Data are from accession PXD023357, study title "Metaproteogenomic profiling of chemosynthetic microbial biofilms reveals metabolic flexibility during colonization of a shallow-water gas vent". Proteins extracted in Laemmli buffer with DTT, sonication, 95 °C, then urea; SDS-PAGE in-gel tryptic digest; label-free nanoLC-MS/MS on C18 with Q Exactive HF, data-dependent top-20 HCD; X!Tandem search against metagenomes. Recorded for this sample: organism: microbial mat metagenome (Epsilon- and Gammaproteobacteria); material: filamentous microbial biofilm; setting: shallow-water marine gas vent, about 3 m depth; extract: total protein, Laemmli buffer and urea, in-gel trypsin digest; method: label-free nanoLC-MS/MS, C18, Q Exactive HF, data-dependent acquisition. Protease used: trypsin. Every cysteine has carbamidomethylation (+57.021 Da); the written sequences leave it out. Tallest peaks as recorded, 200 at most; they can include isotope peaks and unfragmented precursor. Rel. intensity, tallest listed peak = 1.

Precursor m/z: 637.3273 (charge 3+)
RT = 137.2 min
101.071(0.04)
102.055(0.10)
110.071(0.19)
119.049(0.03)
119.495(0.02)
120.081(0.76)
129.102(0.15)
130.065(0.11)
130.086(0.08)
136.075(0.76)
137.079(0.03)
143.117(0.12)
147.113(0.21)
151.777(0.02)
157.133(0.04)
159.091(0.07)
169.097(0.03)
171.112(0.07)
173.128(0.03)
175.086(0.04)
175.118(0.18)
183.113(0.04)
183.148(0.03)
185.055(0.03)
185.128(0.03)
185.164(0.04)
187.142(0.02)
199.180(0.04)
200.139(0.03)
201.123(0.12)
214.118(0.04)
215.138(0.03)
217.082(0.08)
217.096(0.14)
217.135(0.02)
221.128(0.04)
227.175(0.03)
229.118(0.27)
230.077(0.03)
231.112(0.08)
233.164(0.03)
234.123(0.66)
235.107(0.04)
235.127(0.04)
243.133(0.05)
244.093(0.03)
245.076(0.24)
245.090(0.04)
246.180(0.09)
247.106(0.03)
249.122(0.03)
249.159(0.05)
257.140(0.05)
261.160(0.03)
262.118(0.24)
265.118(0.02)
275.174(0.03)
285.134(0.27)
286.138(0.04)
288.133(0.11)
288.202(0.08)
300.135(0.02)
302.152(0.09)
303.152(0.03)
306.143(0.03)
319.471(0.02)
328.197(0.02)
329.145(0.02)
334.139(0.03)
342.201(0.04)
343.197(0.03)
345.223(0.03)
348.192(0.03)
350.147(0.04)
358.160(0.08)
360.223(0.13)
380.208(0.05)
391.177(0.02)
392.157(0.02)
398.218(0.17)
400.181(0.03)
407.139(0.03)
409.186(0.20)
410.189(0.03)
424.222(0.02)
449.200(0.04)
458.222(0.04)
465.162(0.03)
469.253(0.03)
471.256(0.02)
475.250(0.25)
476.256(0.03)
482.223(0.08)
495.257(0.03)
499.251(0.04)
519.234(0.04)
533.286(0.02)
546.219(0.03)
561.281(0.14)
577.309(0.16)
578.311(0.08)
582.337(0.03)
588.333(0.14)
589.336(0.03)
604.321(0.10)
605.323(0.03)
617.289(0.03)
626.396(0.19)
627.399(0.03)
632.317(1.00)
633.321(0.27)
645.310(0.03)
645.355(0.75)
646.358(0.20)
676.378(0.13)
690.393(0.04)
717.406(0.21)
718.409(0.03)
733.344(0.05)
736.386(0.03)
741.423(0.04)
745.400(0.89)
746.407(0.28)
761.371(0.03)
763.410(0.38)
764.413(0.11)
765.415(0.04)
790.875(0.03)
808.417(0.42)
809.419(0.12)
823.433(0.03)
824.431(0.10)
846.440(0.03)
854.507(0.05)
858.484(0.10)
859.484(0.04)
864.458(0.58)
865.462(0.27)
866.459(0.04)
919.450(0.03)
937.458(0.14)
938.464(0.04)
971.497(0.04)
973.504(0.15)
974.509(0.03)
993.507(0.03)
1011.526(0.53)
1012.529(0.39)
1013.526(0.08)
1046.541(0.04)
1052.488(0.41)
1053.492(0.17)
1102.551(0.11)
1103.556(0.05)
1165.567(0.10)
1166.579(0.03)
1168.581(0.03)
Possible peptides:
  HFLYAIIDEYGLDNVK (very strong, 99%)
Mods: none | Formula: C90H132N20O26 | Calculated mass: 1908.9622 Da | Intensity explained: 61% | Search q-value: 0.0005
Peak assignments:
y1: 147.113
y2: 246.180
y3: 360.223
y4: 475.250
y5: 588.333
y6: 645.355
y7: 808.417
y8: 937.458
y9: 1052.488
y10: 1165.567
b2: 285.134
b3: 398.218
b4: 561.281
b5: 632.317
b6: 745.400
b7: 858.484
b8: 973.504
b9: 1102.551
y1-18: 129.102
y1-17: 130.086
y3-17: 343.197
y4-17: 458.222
y8-18: 919.450
b3-18: 380.208
a2: 257.140
a4: 533.286
a5: 604.321
a6: 717.406
internal GL-28: 143.117
internal AI-28: 157.133
internal GL: 171.112
internal AI: 185.128
internal II-28: 199.180
internal ID-28: 201.123
internal NV: 214.118
internal DE-28: 217.082
internal II: 227.175
internal ID: 229.118
internal DN: 230.077
internal FL-28: 233.164
internal YA: 235.107
internal DE: 245.076
internal FL: 261.160
internal GLD: 286.138
internal DNV: 329.145
internal IID: 342.201
internal LYA: 348.192
internal IDE: 358.160
internal GLDN: 400.181
internal FLY: 424.222
internal YGLD: 449.200
internal DEYG: 465.162
internal FLYA: 495.257
immonium E: 102.055
immonium H: 110.071
immonium F: 120.081
immonium Y: 136.075
immonium Y iso1: 137.079
y4 iso1: 476.256
y5 iso1: 589.336
a5 iso1: 605.323
b5 iso1: 633.321
y6 iso1: 646.358
a6 iso1: 718.409
b6 iso1: 746.407
y7 iso1: 809.419
b7 iso1: 859.484
y8 iso1: 938.464
b8 iso1: 974.509
y9 iso1: 1053.492
b9 iso1: 1103.556
y10 iso1: 1166.579